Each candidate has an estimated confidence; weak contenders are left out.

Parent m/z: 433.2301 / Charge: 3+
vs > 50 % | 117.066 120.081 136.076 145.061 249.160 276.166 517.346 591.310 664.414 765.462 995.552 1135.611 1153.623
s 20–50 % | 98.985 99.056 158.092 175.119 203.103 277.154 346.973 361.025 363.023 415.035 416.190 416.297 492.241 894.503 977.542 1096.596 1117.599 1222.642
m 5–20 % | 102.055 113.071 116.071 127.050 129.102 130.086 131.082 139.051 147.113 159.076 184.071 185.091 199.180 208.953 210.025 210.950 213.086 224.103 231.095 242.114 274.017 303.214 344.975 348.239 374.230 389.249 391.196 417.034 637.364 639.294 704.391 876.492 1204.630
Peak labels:
y1 +K: 147.113
y2 +R: 303.214
y3 +I: 416.297
y4 +T: 517.346
y5 +F: 664.414
y6 +T: 765.462
y7 +E: 894.503
y8 +T: 995.552
y9 +T: 1096.596
y10 +G: 1153.623
b2 +GS: 145.061
y1-18: 129.102
y1-17: 130.086
y6-18(2+): 374.230
y7-18: 876.492
y8-18: 977.542
y10-18: 1135.611
y11-18: 1222.642
b2-18: 127.050
b3-18: 184.071
a2: 117.066
int(GT-28): 131.082
int(GT): 159.076
int(TT-18): 185.091
int(TT): 203.103
Imm-E: 102.055
Imm-F: 120.081
Interpretation: GSGTTETFTIRK, probability 0.99
PTMs: none | Molecular formula: C55H92N16O20 | Calculated monoisotopic mass: 1296.6674 Da | Error: +0.8 ppm | Explained intensity: 50% | Cleavages seen: 10 of 11 | Protein: Large ribosomal subunit protein bL19 (rplS, A5FHV5) | Stretches of unproven order: G1-S2

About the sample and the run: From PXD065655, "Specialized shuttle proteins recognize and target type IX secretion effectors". In terms of species, the sample is from Flavobacterium johnsoniae. Conditions of this sample: strain: CJ1827 (streptomycin-resistant derivative of ATCC 17061); material: cell lysate; medium: Casitone Yeast Extract (CYE); extract: anti-GFP co-immunoprecipitation after DSSO cross-linking. Digest: trypsin. These spectra were measured on Q Exactive Plus. Where isotope peaks gave a fragment's charge, it was converted to its singly charged m/z.